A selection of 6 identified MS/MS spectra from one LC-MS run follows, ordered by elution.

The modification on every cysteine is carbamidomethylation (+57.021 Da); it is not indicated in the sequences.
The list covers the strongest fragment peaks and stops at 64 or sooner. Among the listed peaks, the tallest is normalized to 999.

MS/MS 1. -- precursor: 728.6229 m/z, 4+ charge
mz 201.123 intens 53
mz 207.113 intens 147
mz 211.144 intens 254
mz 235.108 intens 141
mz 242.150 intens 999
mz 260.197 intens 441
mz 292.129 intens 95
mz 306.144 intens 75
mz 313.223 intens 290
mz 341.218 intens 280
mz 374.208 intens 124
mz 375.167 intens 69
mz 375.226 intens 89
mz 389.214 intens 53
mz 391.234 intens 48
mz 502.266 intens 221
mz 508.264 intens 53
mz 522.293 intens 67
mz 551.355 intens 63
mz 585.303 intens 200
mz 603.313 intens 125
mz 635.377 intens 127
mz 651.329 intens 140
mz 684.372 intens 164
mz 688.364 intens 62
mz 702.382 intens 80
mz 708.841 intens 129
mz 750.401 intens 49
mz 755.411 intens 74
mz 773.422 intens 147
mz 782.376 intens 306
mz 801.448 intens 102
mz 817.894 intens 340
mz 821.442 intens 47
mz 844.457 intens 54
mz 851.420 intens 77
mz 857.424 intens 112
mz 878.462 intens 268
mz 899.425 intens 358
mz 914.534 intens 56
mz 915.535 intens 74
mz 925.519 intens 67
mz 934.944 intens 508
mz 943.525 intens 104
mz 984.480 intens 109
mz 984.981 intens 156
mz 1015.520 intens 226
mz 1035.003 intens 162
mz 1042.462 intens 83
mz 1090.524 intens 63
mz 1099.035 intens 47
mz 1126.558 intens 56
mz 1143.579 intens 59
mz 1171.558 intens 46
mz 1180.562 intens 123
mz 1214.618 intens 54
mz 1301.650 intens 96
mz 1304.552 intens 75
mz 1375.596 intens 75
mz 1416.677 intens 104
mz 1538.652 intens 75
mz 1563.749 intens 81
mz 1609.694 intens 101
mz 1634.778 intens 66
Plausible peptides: {"AVAVPIYQTVAYAFDSAQHGADLFDLK picked at isotope +1": "99%"}
Annotation:
int. TV: 201.123
int. AY-CO: 207.113
int. PI: 211.144
int. AY: 235.108
b3: 242.150
y2: 260.197
int. YQ: 292.129
int. AYA: 306.144
a4: 313.223
b4: 341.218
int. PIY: 374.208
y3: 375.226
int. PIYQ: 502.266
y9(2+): 508.264
y4: 522.293
b6: 551.355
int. PIYQT: 603.313
y5: 635.377
y12(2+): 651.329
int. PIYQTV: 702.382
y13(2+): 708.841
y6: 750.401
y14(2+): 782.376
y15(2+): 817.894
y7: 821.442
y23(3+): 857.424
y8: 878.462
y16(2+): 899.425
a9: 915.535
b9-H2O: 925.519
y17(2+): 934.944
b9: 943.525
y18(2+): 984.480
y18(2+) isotope: 984.981
y9: 1015.520
y19(2+): 1035.003
y20-NH3(2+): 1090.524
y20(2+): 1099.035
y10-NH3: 1126.558
y10: 1143.579
y21-H2O(2+): 1171.558
y21(2+): 1180.562
y11: 1214.618
y12: 1301.650
y13: 1416.677
y14: 1563.749
y15: 1634.778

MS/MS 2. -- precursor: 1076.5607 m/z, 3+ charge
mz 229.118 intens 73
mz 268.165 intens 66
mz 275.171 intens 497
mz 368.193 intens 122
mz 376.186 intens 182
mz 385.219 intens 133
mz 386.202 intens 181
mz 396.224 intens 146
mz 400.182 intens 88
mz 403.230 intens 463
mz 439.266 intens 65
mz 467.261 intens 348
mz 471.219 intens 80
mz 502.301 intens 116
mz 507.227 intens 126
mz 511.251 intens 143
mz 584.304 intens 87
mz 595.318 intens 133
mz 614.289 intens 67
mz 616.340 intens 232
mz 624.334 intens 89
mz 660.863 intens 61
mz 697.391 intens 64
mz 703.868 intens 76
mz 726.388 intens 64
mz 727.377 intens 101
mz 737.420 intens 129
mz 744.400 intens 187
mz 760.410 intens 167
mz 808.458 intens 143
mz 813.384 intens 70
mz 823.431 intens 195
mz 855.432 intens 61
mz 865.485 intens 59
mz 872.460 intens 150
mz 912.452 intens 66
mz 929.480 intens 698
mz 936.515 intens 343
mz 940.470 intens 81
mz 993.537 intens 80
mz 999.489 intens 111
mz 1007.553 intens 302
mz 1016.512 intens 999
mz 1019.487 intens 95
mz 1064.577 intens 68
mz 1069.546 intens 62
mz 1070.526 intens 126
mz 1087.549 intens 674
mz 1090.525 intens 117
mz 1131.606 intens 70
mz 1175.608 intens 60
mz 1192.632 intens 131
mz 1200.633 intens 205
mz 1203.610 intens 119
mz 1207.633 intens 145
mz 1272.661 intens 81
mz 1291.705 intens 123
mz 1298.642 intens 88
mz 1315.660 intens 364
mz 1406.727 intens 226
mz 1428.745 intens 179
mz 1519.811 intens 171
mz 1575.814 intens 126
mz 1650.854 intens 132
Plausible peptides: {"GAAPAVQDLLAGQVDLMFLDLASGQQNVQAGK picked at isotope +2": "99%"}
Annotation:
int. DL: 229.118
int. PAV: 268.165
y3: 275.171
b5: 368.193
int. FLD: 376.186
y4-H2O: 385.219
y4-NH3: 386.202
int. PAVQ: 396.224
int. GQVD: 400.182
y4: 403.230
a6: 439.266
b6: 467.261
y5: 502.301
int. DLMF: 507.227
int. PAVQD: 511.251
b7: 595.318
y6: 616.340
int. PAVQDL: 624.334
y7-NH3: 727.377
y7: 744.400
b9: 823.431
y8-NH3: 855.432
y8: 872.460
y9-NH3: 912.452
y9: 929.480
b10: 936.515
y10-NH3: 999.489
b11: 1007.553
y10: 1016.512
b12: 1064.577
y11-H2O: 1069.546
y11-NH3: 1070.526
y11: 1087.549
b13-NH3: 1175.608
b13: 1192.632
y12: 1200.633
b14: 1291.705
y13-NH3: 1298.642
y13: 1315.660
b15: 1406.727
y14: 1428.745
b16: 1519.811
y15: 1575.814
b17: 1650.854

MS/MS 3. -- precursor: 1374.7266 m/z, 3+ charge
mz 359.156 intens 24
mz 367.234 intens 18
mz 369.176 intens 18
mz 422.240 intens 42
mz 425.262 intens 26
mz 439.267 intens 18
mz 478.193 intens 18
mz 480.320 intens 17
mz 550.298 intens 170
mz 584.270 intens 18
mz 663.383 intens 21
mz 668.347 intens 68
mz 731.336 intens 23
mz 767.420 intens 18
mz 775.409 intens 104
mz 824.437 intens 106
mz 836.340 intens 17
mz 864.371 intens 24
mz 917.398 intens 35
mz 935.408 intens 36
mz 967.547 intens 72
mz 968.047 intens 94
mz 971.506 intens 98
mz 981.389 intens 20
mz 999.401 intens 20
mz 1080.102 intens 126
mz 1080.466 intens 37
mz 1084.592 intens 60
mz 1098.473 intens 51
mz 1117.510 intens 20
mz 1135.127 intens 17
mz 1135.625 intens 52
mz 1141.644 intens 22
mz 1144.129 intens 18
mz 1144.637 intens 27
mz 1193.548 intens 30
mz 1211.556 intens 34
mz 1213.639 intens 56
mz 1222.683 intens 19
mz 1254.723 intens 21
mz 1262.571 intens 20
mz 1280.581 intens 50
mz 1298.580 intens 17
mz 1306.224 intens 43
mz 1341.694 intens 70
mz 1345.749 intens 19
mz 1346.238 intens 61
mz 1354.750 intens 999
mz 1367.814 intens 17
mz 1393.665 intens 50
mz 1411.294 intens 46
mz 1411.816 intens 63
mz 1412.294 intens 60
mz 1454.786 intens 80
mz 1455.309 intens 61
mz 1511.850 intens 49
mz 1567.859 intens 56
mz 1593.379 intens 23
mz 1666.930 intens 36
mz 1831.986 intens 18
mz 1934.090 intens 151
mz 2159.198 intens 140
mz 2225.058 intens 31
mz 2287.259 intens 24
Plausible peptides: {"VDTAAGSFDAYLSLPPAGVQPGAPGIVLLQEIFGVNEHIR picked at isotope +3": "99%"}
Annotation:
int. DTAA: 359.156
int. PGIV: 367.234
b4-H2O: 369.176
int. PPAGV: 422.240
y3: 425.262
int. PGIVL: 480.320
int. PPAGVQ: 550.298
b7-H2O: 584.270
y5: 668.347
b8-H2O: 731.336
y6: 767.420
y7: 824.437
b9: 864.371
b10-H2O: 917.398
b10: 935.408
y17(2+): 967.547
y17(2+) isotope: 968.047
y8: 971.506
y20(2+): 1080.102
b11-H2O: 1080.466
y9: 1084.592
b11: 1098.473
y21-H2O(2+): 1135.127
y21-NH3(2+): 1135.625
y21(2+): 1144.129
y21(2+) isotope: 1144.637
b12-H2O: 1193.548
b12: 1211.556
y10: 1213.639
b13-H2O: 1280.581
b13: 1298.580
y25(2+): 1306.224
y11: 1341.694
y26-H2O(2+): 1345.749
y26-NH3(2+): 1346.238
y26(2+): 1354.750
b14-H2O: 1393.665
y27(2+): 1411.294
y12: 1454.786
y13: 1567.859
y14: 1666.930
y17: 1934.090
y20: 2159.198
y21: 2287.259

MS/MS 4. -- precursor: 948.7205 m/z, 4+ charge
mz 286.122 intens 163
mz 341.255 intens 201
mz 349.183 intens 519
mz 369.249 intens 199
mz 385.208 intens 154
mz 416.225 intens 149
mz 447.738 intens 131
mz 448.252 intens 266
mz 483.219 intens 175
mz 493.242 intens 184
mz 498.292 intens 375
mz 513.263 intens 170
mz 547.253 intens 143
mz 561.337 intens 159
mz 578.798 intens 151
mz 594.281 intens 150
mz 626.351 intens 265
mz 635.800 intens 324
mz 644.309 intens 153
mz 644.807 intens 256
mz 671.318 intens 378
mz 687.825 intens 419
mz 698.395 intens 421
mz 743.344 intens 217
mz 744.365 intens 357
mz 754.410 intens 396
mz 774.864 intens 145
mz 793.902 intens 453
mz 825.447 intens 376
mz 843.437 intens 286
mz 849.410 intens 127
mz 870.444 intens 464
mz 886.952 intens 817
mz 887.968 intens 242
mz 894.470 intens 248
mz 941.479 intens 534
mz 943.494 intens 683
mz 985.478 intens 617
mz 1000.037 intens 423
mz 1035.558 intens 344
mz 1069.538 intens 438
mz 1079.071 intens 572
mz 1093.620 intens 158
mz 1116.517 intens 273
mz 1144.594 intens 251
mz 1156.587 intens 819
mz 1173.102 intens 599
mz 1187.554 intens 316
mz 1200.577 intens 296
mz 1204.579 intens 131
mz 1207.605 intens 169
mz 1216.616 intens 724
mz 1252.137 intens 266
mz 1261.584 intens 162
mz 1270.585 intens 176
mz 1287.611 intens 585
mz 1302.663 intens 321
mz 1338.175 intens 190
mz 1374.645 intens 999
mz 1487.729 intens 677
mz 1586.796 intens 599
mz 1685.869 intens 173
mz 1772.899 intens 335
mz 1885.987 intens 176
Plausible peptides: {"LAALEGAQACMATASGMSAILSVVLSSMQAGDHLVSSR picked at isotope +1": "99%"}
Annotation:
a4: 341.255
y3: 349.183
b4: 369.249
int. AALE: 385.208
y4: 448.252
b5: 498.292
y5: 561.337
b7: 626.351
y12-NH3(2+): 635.800
y12(2+): 644.309
y12(2+) isotope: 644.807
y13(2+): 687.825
y6: 698.395
y14(2+): 744.365
b8: 754.410
y15(2+): 793.902
b9: 825.447
y16(2+): 843.437
y8: 870.444
y17(2+): 886.952
y9: 941.479
y18(2+): 943.494
b10: 985.478
y19(2+): 1000.037
y20(2+): 1035.558
y10: 1069.538
y21(2+): 1079.071
b11: 1116.517
y22(2+): 1144.594
y23(2+): 1173.102
b12: 1187.554
y11: 1200.577
y24-H2O(2+): 1207.605
y24(2+): 1216.616
y25(2+): 1252.137
b13-H2O: 1270.585
y12: 1287.611
y26(2+): 1302.663
y27(2+): 1338.175
y13: 1374.645
y14: 1487.729
y15: 1586.796
y16: 1685.869
y17: 1772.899
y18: 1885.987

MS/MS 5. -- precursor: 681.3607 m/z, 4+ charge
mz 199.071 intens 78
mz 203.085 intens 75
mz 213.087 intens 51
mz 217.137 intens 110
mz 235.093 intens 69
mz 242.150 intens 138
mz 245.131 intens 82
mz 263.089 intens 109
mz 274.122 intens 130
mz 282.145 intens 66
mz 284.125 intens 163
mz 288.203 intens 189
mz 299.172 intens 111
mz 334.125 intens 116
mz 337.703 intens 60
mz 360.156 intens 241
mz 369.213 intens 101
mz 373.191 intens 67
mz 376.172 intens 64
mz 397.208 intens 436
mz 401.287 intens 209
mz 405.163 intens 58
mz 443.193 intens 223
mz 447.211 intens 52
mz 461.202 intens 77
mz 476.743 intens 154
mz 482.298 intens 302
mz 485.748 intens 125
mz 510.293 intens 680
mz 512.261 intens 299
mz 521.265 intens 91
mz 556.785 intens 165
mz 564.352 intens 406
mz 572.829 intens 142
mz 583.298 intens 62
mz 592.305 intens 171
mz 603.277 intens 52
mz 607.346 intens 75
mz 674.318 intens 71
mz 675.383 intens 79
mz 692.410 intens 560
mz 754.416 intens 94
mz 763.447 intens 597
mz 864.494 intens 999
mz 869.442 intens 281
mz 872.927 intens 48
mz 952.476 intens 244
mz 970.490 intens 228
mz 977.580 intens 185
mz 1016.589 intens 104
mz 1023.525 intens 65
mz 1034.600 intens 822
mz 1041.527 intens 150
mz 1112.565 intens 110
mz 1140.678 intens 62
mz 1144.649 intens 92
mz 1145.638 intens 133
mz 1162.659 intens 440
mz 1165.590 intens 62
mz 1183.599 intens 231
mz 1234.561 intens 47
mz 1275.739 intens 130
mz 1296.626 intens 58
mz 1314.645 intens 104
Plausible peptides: {"LPDAIPFDTAAAMMLQGLTAQYLIR picked at isotope +2": "98%"}
Annotation:
int. AM: 203.085
int. PD: 213.087
int. MM-CO: 235.093
int. LQ: 242.150
int. PF: 245.131
int. MM: 263.089
int. AAM: 274.122
int. PDA: 284.125
y2: 288.203
int. LQG: 299.172
int. AMM: 334.125
int. PFD: 360.156
a4: 369.213
int. MLQ: 373.191
int. MML: 376.172
b4: 397.208
y3: 401.287
int. AAMM: 405.163
int. AMML: 447.211
int. PFDT: 461.202
a5: 482.298
b5: 510.293
y4: 564.352
y10-H2O(2+): 572.829
int. PFDTAA: 603.277
b6: 607.346
y5-NH3: 675.383
y5: 692.410
b7: 754.416
y6: 763.447
y7: 864.494
b8: 869.442
b9-H2O: 952.476
b9: 970.490
y8: 977.580
y9-H2O: 1016.589
b10-H2O: 1023.525
y9: 1034.600
b10: 1041.527
b11: 1112.565
y10-H2O: 1144.649
y10-NH3: 1145.638
y10: 1162.659
b12-H2O: 1165.590
b12: 1183.599
y11: 1275.739
b13-H2O: 1296.626
b13: 1314.645

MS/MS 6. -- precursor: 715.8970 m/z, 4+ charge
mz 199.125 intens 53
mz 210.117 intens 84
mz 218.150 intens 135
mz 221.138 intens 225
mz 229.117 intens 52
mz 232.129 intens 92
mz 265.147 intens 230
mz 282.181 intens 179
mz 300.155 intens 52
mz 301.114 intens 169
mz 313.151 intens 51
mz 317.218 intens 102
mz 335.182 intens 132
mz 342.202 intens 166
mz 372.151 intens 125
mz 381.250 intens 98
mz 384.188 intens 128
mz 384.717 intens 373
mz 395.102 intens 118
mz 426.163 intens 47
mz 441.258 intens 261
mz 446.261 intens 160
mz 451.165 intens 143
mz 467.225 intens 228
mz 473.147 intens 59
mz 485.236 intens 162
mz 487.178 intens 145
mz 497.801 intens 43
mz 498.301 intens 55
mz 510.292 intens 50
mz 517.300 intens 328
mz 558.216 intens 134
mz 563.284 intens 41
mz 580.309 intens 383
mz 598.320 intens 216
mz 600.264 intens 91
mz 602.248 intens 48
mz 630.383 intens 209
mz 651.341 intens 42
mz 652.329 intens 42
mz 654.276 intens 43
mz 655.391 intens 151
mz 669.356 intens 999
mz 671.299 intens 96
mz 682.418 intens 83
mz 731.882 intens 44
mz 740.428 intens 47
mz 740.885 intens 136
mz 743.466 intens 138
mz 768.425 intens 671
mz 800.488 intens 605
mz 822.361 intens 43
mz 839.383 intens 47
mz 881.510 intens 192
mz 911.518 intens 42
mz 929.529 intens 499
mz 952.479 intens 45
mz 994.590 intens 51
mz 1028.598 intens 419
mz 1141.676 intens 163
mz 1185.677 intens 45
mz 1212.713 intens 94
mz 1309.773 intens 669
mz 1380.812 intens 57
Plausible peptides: {"[+26.0157]-QGTATLAVLIDADNAAPAIVEGLLAEVAK": "90%"}
Annotation:
y2: 218.150
int. ID: 229.117
int. PAI: 282.181
int. IDA: 300.155
int. ADN: 301.114
b3: 313.151
y3: 317.218
int. LID: 342.202
int. ADNA: 372.151
int. PAIV: 381.250
b4: 384.188
y4: 446.261
b5-H2O: 467.225
b5: 485.236
int. PAIVE: 510.292
y5: 517.300
b6-H2O: 580.309
b6: 598.320
y6: 630.383
b7-H2O: 651.341
b7-NH3: 652.329
y13(2+): 655.391
b7: 669.356
a8: 740.428
y7: 743.466
b8: 768.425
y8: 800.488
b9: 881.510
y9-H2O: 911.518
y9: 929.529
b10: 994.590
y10: 1028.598
y11: 1141.676
y12: 1212.713
y13: 1309.773
y14: 1380.812

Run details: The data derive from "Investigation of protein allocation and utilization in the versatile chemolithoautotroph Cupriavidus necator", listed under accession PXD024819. Sample: Cupriavidus necator H16. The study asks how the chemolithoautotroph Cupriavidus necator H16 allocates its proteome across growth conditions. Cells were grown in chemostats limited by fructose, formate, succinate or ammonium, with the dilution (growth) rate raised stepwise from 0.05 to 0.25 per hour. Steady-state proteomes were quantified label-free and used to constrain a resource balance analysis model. Bead-beating lysis in urea/TEAB, DTT reduction, chloroacetamide alkylation, Lys-C and trypsin digestion, SPE cleanup; nanoLC C18 (50 cm) 90 min gradient on Q Exactive HF, data-dependent top-8 acquisition, label-free. Sample details: strain: H16 (DSM 428); genome: GCA_000009285.2; material: whole cells; setting: chemostat steady state; medium: minimal medium, ammonium limitation (fructose carbon source); dilution rate: 0.25 per hour. Cleaved with trypsin. Fragmentation was carried out by HCD, with Q Exactive HF as the instrument.